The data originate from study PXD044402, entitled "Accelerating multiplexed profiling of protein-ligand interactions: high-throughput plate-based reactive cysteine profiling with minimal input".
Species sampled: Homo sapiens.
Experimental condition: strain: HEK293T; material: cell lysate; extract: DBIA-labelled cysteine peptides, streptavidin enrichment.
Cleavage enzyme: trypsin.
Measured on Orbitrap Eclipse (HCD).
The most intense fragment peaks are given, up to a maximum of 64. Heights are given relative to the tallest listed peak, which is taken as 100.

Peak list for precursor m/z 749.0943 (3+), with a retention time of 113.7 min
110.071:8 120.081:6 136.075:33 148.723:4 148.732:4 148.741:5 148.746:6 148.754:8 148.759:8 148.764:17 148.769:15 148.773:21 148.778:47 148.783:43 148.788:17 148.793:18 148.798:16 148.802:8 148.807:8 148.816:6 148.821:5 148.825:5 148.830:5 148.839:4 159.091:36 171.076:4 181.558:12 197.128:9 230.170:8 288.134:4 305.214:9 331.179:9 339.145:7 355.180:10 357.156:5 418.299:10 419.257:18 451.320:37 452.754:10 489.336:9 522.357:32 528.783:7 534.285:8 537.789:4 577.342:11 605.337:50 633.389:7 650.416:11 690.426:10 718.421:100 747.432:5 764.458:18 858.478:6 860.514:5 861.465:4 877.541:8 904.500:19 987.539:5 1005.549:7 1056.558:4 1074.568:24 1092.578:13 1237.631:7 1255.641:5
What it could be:
* [+304.2071]-NWIWTSYIINQAK[+304.2071], firm, 99%
PTMs: a TMTpro tag on the N-terminus and a TMTpro tag on K13 | Molecular formula: C94[13C]14H163N21[15N]4O26 | Calculated monoisotopic mass: 2244.2552 Da | Precursor mass error: +2.6 ppm | Neutral mass: 2244.261 Da | Residues the ladder does not order: none
Fragment annotation:
| m/z | ion |
|---|---|
| 136.08 | immonium Y |
| 159.09 | immonium W |
| 288.13 | internal WT |
| 305.21 | whole tag |
| 419.26 | b1 |
| 451.32 | y1 |
| 522.36 | y2 |
| 605.34 | b2 |
| 633.39 | y3-NH3 |
| 650.42 | y3 |
| 690.43 | a3 |
| 718.42 | b3 |
| 747.43 | y4-NH3 |
| 764.46 | y4 |
| 860.51 | y5-NH3 |
| 877.54 | y5 |
| 904.50 | b4 |
| 987.54 | b5-H2O |
| 1005.55 | b5 |
| 1074.57 | b6-H2O |
| 1092.58 | b6 |
| 1237.63 | b7-H2O |
| 1255.64 | b7 |